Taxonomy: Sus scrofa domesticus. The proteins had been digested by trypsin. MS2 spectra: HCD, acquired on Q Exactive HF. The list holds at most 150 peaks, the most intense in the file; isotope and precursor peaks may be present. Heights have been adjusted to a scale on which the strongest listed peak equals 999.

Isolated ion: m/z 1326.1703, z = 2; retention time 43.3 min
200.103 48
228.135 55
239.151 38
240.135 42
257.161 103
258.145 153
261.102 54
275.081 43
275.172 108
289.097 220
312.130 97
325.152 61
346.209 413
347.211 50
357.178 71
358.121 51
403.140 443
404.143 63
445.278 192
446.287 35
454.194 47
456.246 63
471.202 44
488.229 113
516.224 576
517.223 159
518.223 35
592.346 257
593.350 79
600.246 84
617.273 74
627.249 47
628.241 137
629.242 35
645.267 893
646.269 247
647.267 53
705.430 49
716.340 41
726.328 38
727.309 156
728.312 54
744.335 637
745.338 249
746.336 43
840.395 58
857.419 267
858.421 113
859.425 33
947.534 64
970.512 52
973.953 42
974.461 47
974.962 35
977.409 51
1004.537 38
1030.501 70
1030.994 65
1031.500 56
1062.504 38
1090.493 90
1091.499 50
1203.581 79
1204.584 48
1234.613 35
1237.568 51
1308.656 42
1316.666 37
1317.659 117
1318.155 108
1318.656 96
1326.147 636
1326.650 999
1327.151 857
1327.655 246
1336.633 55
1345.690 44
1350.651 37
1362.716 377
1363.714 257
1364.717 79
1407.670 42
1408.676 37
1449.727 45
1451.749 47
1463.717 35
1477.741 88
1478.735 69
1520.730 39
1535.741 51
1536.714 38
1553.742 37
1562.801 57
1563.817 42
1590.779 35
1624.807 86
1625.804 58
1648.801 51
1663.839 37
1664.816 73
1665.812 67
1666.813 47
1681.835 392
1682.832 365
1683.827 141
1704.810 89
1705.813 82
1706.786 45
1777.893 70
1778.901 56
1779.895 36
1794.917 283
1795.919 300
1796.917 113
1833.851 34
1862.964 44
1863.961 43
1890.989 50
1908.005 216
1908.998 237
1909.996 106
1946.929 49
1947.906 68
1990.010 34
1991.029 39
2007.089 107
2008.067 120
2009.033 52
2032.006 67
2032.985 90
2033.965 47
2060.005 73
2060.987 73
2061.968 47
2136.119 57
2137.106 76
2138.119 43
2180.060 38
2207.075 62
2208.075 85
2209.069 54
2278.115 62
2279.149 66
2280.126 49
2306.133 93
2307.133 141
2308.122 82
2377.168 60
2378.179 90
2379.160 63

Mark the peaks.
y2 at 275.172, y3 at 346.209, y4 at 445.278, y5 at 592.346, y6 at 705.430, y8 at 947.534, y12 at 1362.716, y13 at 1477.741, y14 at 1624.807, y15 at 1681.835, y16 at 1794.917, y17 at 1908.005, y19 at 2136.119, b2 at 289.097, b3 at 403.140, b4 at 516.224, b5 at 645.267, b6 at 744.335, b7 at 857.419, b8 at 970.512, b15 at 1704.810, b17^2 at 973.953, b18 at 2060.005, b18^2 at 1030.501, b19 at 2207.075, b20 at 2306.133, b21 at 2377.168, y2-18 at 257.161, y2-17 at 258.145, y12-17 at 1345.690, y15-17 at 1664.816, y16-17 at 1777.893, y17-17 at 1890.989, b5-17 at 628.241, b6-18 at 726.328, b6-17 at 727.309, b7-17 at 840.395, a2 at 261.102, a4 at 488.229, a5 at 617.273, a6 at 716.340, a18 at 2032.006, prec-17^2 at 1317.659, int(AQ) at 200.103, int(NL) at 228.135, int(C(+57.02)N) at 275.081, int(NLE) at 357.178, int(NLEV) at 456.246, y3 isotope at 347.211, b3 isotope at 404.143, b4 isotope at 517.223, b4 2nd isotope at 518.223, y5 isotope at 593.350, b5-17 isotope at 629.242, b5 isotope at 646.269, b5 2nd isotope at 647.267, b6-17 isotope at 728.312, b6 isotope at 745.338, b6 2nd isotope at 746.336, b7 isotope at 858.421, b7 2nd isotope at 859.425, b17^2 isotope at 974.461, b17^2 2nd isotope at 974.962, b18^2 isotope at 1030.994, b18^2 2nd isotope at 1031.500, prec-17^2 isotope at 1318.155, prec-17^2 2nd isotope at 1318.656, y12 isotope at 1363.714, y12 2nd isotope at 1364.717, y13 isotope at 1478.735, y14 isotope at 1625.804, y15-17 isotope at 1665.812, y15-17 2nd isotope at 1666.813, y15 isotope at 1682.832, y15 2nd isotope at 1683.827, b15 isotope at 1705.813, y16-17 isotope at 1778.901, y16-17 2nd isotope at 1779.895, y16 isotope at 1795.919, y16 2nd isotope at 1796.917, y17 isotope at 1908.998, y17 2nd isotope at 1909.996, y19 isotope at 2137.106, y19 2nd isotope at 2138.119, b19 isotope at 2208.075, b19 2nd isotope at 2209.069, b20 isotope at 2307.133, b20 2nd isotope at 2308.122, b21 isotope at 2378.179

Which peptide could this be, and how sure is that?
(+57.02)-AC(+57.02)NLEVILGFDGSRDQNIFVAQK
Match confidence: high, 85%
Next best: none close

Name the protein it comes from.
Collagen alpha-3(VI) chain (COL6A3, A0A8D0XST9), residues 1833 to 1855; it is shared, with other genes numbering 96.

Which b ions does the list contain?
b2, b3, b4, b5, b6, b7, b8, b15, b17, b18, b19, b20 and b21.

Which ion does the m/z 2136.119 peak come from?
m/z 2136.119: y19, the last 19 residues (EVILGFDGSRDQNIFVAQK), charge 1+.

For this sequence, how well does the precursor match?
Calculated m/z: 1326.1659; error: +3.3 ppm.